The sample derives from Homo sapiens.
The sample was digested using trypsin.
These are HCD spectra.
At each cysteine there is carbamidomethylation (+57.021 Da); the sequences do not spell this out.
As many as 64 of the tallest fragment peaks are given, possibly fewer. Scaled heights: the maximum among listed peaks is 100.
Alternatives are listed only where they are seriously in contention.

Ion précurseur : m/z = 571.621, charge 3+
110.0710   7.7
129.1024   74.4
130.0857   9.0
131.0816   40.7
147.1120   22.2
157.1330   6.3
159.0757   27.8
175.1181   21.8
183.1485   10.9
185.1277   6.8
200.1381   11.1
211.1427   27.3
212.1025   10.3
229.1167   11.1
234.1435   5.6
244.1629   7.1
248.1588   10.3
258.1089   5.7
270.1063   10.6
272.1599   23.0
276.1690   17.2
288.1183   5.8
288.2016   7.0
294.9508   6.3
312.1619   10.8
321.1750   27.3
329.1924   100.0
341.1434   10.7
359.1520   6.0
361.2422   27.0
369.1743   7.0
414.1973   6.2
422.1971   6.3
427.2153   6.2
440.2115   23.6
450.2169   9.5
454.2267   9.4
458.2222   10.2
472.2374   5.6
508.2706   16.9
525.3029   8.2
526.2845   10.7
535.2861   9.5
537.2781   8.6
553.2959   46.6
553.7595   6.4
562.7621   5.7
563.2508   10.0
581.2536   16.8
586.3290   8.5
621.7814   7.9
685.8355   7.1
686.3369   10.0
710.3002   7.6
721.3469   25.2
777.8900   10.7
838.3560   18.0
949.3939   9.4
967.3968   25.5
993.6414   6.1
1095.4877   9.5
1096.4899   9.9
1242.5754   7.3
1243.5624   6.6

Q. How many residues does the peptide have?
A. A total of 16 residues.

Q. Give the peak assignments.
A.
147.1120: y1
234.1435: y2
321.1750: y3
450.2169: y4
581.2536: y5
710.3002: y6
838.3560: y8
967.3968: y9
1095.4877: y10
1242.5754: y11
621.7814: y11(2+)
685.8355: y12(2+)
721.3469: y13(2+)
777.8900: y14(2+)
159.0757: b2
272.1599: b3
129.1024: y1-18
130.0857: y1-17
563.2508: y5-18
949.3939: y9-18
131.0816: a2
244.1629: a3
258.1089: EGA internal
686.3369: y12(2+) M+1
1096.4899: y10 M+1

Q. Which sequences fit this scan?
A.
* SALAKFKEGAEMESSK [0.99]

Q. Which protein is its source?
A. Nucleotide exchange factor SIL1 (SIL1, Q9H173), residues 133 to 148.

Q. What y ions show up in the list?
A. y1, y2, y3, y4, y5, y6, y8, y9, y10, y11, y12, y13 and y14.